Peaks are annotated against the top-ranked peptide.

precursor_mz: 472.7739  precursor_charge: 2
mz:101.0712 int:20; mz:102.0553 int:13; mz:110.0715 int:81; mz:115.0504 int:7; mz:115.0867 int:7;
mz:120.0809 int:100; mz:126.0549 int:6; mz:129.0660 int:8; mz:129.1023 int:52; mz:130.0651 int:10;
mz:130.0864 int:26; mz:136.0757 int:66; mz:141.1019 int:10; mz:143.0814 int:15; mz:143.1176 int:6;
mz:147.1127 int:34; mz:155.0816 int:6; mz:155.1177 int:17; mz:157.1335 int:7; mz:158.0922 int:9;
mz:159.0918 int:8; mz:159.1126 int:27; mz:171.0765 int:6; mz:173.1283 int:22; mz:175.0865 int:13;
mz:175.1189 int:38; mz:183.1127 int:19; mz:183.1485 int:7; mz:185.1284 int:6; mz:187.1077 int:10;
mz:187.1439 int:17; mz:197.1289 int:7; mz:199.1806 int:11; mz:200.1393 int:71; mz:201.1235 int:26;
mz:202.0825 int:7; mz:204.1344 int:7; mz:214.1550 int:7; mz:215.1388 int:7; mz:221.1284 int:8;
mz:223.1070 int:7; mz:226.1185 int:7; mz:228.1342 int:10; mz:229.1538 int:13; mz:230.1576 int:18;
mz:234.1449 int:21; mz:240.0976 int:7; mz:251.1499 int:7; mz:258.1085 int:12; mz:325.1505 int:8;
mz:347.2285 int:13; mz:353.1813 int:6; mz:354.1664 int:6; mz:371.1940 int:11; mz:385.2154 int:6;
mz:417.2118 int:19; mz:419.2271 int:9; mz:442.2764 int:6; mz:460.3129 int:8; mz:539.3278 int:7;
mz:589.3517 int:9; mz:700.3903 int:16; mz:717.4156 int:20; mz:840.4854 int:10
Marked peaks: 147.1127: y_1 +K, 234.1449: y_2 +S, 347.2285: y_3 +L, 460.3129: y_4 +I, 589.3517: y_5 +E, 717.4156: y_6 +Q, 228.1342: b_2 +NI, 129.1023: y_1-H2O, 130.0864: y_1-NH3, 700.3903: y_6-NH3, 200.1393: a_2, 353.1813: int(IQE-H2O), 371.1940: int(IQE), 101.0712: immonium Q, 102.0553: immonium E
Matches:
1. NIQEILSK: 99%
PTMs: none
Mass error: -0.6 ppm
Intensity explained: 31%
Observed mass: 943.533 Da

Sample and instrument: Material from Drosophila melanogaster was analysed. Protein cleavage by trypsin. These are HCD spectra acquired on Q Exactive.